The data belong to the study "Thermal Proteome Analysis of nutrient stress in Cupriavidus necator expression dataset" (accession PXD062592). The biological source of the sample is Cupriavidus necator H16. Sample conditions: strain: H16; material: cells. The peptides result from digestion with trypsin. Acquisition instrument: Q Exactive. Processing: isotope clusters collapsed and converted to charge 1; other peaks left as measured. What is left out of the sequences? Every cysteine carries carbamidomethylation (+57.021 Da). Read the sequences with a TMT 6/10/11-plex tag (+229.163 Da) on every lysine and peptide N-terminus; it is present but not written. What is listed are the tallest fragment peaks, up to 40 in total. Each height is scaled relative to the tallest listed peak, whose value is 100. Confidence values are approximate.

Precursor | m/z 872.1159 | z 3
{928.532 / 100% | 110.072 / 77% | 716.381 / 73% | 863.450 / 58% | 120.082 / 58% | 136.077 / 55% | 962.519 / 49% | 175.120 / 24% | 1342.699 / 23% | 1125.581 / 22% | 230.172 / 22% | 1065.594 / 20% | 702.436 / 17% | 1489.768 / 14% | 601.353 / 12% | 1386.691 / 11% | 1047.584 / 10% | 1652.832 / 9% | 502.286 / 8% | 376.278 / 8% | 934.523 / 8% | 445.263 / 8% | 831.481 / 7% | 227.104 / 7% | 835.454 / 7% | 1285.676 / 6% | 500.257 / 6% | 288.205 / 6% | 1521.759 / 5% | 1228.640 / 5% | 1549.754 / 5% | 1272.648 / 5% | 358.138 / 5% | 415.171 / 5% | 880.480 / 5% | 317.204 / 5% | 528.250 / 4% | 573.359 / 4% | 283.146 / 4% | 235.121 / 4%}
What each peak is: immonium H at 110.072, immonium F at 120.082, immonium Y at 136.077, y1 at 175.120, internal-PE at 227.104, cleaved tag at 230.172, internal-HP at 235.121, y2 at 288.205, b1 at 317.204, internal-GGYH at 415.171, b2 at 445.263, b3 at 502.286, internal-PEMGL at 528.250, a4 at 573.359, b4 at 601.353, y6 at 702.436, b5 at 716.381, y7 at 831.481, a6 at 835.454, b6 at 863.450, y8 at 928.532, a7 at 934.523, b7 at 962.519, y9-H2O at 1047.584, y9 at 1065.594, b8 at 1125.581, b9 at 1272.648, y11 at 1285.676, y12 at 1342.699, b11 at 1386.691, y13 at 1489.768, a12 at 1521.759, b12 at 1549.754, y14 at 1652.832
Top hit: SQGVDFVYFGGYHPEMGLLLR
Probability correct: 0.99
Could also be: none
PTMs: only the fixed ones | Error: +0.2 ppm | Cleavages seen: 17 of 20 | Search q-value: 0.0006 | Protein: ABC-type transporter, periplasmic component: HAAT family (livK1, Q0K8G3) | Protein positions: 216-236 | Species: Cupriavidus necator | Measured neutral mass: 2613.326 Da | Stretches of unproven order: M16-L19